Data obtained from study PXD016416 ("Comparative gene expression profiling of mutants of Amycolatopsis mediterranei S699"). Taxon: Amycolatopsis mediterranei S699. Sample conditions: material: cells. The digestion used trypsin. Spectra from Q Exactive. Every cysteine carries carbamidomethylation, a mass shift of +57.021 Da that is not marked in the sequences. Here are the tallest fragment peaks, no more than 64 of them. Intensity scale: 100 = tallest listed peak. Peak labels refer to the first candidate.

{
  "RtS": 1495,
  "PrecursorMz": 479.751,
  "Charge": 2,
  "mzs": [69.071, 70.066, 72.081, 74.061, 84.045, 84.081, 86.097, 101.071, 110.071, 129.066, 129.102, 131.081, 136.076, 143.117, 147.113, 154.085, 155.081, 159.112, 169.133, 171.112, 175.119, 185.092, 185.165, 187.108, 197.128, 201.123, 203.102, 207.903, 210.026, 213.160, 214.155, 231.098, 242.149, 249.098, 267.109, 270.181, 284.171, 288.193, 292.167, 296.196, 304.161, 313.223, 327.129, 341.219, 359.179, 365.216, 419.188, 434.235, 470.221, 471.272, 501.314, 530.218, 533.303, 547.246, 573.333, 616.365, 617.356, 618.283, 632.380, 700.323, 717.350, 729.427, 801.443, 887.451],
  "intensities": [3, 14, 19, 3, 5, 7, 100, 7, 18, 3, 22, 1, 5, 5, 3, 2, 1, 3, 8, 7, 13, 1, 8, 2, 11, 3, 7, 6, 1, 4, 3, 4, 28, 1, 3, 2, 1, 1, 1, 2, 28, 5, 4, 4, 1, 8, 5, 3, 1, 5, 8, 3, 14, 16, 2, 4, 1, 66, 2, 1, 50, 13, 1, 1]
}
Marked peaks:
imm. L/I 86.097
y5 618.283
y6 717.350
y2 304.161
b3 242.149
imm. V 72.081
y4 547.246
y1 175.119
int IV-CO 185.165
a2 101.071
int GI 171.112
y3 419.188
a4 313.223
imm. E-H2O 84.045
int GI-CO 143.117
b4 341.219
int IV 213.160
a3 214.155
b2 129.066
y4-NH3 530.218
int GIV 270.181
y8 887.451
y6++ 359.179
y6-NH3 700.323
Possible sequences:
* AGIVAQDER (firm, 99%)
Mods: none; Chemical formula: C39H67N13O15; Calculated monoisotopic mass: 957.4880 Da; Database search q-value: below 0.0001; Protein match: Putative aminodehydroquinate synthase (rifG, G0FS62); Location: 205-213; Observed mass: 957.487 Da; Order not fixed by the main ion series: none